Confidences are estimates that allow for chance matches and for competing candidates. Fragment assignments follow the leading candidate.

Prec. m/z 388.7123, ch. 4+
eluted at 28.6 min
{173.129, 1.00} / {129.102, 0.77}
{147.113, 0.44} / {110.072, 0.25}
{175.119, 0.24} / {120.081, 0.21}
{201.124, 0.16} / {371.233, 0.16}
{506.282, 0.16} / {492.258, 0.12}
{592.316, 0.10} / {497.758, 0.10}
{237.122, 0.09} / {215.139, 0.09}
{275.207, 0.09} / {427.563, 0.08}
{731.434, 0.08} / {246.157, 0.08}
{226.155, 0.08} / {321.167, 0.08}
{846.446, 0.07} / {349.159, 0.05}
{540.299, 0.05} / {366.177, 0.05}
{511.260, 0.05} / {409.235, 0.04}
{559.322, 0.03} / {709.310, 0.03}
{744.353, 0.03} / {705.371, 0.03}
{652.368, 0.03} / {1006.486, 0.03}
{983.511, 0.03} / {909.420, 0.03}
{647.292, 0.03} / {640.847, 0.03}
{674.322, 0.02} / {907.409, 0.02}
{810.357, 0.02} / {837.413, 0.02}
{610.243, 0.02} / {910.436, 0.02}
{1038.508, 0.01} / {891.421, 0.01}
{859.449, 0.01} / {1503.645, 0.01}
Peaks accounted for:
mz,ion
147.113,y1 +K
275.207,y2 +K
652.368,y5 +DYV
846.446,y7 +GH
983.511,y8 +H
492.258,y8 2+
592.316,y10 2+ +SI
640.847,y11 2+ +P
427.563,y11 3+
201.124,b2 +SL
129.102,y1-H2O
173.129,a2
110.072,Imm-H
Matches:
- SLAPSIHGHDYVKK [99%]
Elemental formula: C70H110N20O20
Monoisotopic mass: 1550.8205 Da
Intensity explained: 61%
Bonds covered: 8 of 13
Measured neutral mass: 1550.820 Da
Order not fixed by the main ion series: S1-L2, S5-I6, G8-H9, D10-V12

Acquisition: This one is from Mus musculus. Sample details: material: nuclear extract; extract: GFP-trap immunoprecipitate. Cleavage enzyme: trypsin. How were the spectra acquired? On Q Exactive HF-X, using HCD.